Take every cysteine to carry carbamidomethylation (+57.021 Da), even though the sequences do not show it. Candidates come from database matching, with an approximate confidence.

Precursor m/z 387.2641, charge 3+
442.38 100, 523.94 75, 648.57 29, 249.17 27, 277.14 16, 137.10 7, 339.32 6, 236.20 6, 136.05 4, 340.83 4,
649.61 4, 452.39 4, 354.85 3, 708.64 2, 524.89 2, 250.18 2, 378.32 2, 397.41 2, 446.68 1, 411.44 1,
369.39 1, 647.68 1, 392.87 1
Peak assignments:
Y immonium: 136.05
y1-H2O: 137.10
a2: 249.17
b2: 277.14
y3: 339.32
b6 2+: 354.85
y8 2+: 442.38
y4: 452.39
y9 2+: 523.94
y6: 648.57
y6 isotope: 649.61
Candidate: LYVK[Label:13C(6)15N(2)]PVLALK[Label:13C(6)15N(2)]
Certainty: 0.99
PTMs: a heavy SILAC label on K4 and a heavy SILAC label on K10; Formula: C45[13C]12H98N8[15N]4O12; Calculated monoisotopic mass: 1158.7711 Da; Precursor error: -0.6 ppm; Intensity explained: 92%; Bonds covered: 5 of 9; Precursor neutral mass: 1158.770 Da; Order not fixed by the main ion series: V3-K4, P5-V6, A8-K10

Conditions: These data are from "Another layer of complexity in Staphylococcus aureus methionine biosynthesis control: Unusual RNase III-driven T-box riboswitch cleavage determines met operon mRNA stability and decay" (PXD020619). The sample was obtained from Staphylococcus aureus subsp. aureus str. Newman. Sample details: strain: Newman; material: cells; medium: chemically defined medium without methionine; treatment: methionine addition after methionine deprivation; dose: 10 mM methionine. Proteolytic enzyme: trypsin. Fragment masses are of low resolution, good to about 0.5 m/z.